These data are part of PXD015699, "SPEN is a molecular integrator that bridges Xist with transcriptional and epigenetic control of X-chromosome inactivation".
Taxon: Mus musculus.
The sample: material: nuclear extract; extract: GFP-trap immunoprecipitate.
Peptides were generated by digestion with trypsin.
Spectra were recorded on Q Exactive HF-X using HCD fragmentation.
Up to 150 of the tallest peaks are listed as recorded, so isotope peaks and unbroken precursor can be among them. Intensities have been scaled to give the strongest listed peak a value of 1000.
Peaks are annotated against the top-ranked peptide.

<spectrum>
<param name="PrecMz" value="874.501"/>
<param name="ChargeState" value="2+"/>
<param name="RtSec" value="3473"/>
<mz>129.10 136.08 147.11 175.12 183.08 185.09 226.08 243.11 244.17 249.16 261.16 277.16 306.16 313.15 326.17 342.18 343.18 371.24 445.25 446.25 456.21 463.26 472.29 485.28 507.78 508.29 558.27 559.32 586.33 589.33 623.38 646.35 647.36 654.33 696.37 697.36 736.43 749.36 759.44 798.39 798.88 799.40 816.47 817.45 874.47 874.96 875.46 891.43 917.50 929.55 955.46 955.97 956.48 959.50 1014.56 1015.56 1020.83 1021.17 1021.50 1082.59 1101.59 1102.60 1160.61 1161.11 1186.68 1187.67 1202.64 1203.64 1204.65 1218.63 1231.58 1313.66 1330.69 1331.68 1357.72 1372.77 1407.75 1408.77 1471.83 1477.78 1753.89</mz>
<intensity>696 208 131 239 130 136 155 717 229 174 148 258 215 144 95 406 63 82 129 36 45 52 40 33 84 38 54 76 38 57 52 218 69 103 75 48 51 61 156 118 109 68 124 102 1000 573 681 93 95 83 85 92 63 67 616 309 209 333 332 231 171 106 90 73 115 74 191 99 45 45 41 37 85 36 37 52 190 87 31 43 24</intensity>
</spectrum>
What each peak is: 129.10 (y1-H2O), 136.08 (immonium Y), 147.11 (y1), 249.16 (a2), 261.16 (y2), 277.16 (b2), 445.25 (b4-H2O), 463.26 (b4), 589.33 (y5), 736.43 (y14(2+)), 759.44 (y7), 816.47 (y8), 929.55 (y9), 1186.68 (y11), 1372.77 (y13)
What it could be:
* LYVSVKEIGGLTQVNK [98%]
Mods: none
Explained intensity: 19%
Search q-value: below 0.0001
From protein: AT-rich interactive domain-containing protein 1A (Arid1a, A2BH40)
Position in protein: 1055-1070
Protein's organism: Mus musculus